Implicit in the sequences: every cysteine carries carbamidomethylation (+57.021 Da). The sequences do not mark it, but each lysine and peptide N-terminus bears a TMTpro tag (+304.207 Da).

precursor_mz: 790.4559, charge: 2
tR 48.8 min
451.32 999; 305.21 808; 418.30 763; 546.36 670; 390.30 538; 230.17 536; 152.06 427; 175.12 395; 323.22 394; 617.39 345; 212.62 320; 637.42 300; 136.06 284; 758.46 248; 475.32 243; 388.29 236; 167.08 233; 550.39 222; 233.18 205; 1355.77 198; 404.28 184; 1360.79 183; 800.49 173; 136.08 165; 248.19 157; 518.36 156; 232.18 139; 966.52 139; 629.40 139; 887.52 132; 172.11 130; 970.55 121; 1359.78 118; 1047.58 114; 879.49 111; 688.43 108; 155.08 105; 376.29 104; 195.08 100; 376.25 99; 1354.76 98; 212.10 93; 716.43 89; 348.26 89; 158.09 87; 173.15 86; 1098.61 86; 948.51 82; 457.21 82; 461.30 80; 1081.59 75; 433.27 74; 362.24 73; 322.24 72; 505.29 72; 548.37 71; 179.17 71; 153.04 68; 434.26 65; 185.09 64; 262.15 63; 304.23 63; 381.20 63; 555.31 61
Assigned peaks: 451.32 [y1 +K] | 550.39 [y2 +V] | 637.42 [y3 +S] | 800.49 [y4 +Y] | 887.52 [y5 +S] | 418.30 [b1 +I] | 546.36 [b2 +Q] | 970.55 [y6-CH4SO] | 1098.61 [y7-CH4SO] | 629.40 [b3-CH4SO] | 716.43 [b4-CH4SO] | 879.49 [b5-CH4SO] | 966.52 [b6-CH4SO] | 390.30 [a1] | 518.36 [a2] | 758.46 [precursor-CH4SO++] | 136.08 [imm Y] | 305.21 [tag ion]
Peptide matches:
1. IQM(+15.99)SYSVK	confident
PTMs: oxidation on M3
Molecular formula: C58[13C]14H120N12[15N]4O20S
Calculated mass: 1578.8937 Da
Cleavages seen: 7 of 7
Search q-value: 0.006
Precursor neutral mass: 1578.897 Da

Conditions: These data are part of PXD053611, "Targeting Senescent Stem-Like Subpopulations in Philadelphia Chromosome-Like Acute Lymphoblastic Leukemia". The biological source of the sample is Mus musculus. Experimental condition: run type: fraction series; material: leukemia cells from xenograft; health: CRLF2-rearranged Ph-like B-cell acute lymphoblastic leukemia; treatment: ruxolitinib in vivo; extract: TiO2 phosphopeptide enrichment; mixed channels: ruxolitinib 0, 3, 7, 28, 56 days in two xenograft models; fraction: 11. Proteolysis: trypsin. MS2 spectra: HCD, acquired on Q Exactive HF.